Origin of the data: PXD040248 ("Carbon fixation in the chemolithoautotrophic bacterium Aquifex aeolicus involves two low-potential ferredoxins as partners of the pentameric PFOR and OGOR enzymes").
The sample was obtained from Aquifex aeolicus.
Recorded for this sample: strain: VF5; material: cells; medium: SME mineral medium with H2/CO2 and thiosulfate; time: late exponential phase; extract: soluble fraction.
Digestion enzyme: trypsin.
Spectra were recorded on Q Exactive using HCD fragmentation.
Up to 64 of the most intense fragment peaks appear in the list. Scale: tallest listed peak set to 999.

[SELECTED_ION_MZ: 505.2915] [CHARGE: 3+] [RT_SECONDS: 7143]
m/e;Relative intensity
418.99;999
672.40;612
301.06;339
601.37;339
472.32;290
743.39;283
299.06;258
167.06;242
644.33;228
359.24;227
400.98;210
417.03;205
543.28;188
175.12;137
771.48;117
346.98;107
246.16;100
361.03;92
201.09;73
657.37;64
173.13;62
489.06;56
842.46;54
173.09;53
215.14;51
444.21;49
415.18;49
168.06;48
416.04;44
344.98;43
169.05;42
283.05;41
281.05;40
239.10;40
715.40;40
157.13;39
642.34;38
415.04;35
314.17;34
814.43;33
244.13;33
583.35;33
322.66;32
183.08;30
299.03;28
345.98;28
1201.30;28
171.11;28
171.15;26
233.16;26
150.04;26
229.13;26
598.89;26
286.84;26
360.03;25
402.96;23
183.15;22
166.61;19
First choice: SIKDAEVVAEIIAR [99%]
Modifications: none
Calculated mass: 1512.8512 Da
Intensity explained: 46%
Backbone bonds with an ion: 9 of 13
Source protein: Large ribosomal subunit protein uL18 (rplR, O67564)
Protein positions: 74-87
Species: Aquifex aeolicus
Observed mass: 1512.853 Da
Order not fixed by the main ion series: S1-I2, K3-E6
Labelled peaks:
| m/z | ion |
|---|---|
| 171.11 | internal VA |
| 173.09 | internal AE-CO |
| 173.13 | a2 |
| 175.12 | y1 |
| 183.08 | internal AE-H2O |
| 201.09 | internal AE |
| 229.13 | y2-NH3 |
| 244.13 | internal KD |
| 246.16 | y2 |
| 314.17 | internal AEI |
| 322.66 | b6++ |
| 359.24 | y3 |
| 415.18 | internal DAEV |
| 444.21 | internal KDAE |
| 472.32 | y4 |
| 583.35 | y5-H2O |
| 601.37 | y5 |
| 644.33 | b6 |
| 657.37 | y12++ |
| 672.40 | y6 |
| 715.40 | a7 |
| 743.39 | b7 |
| 771.48 | y7 |
| 842.46 | b8 |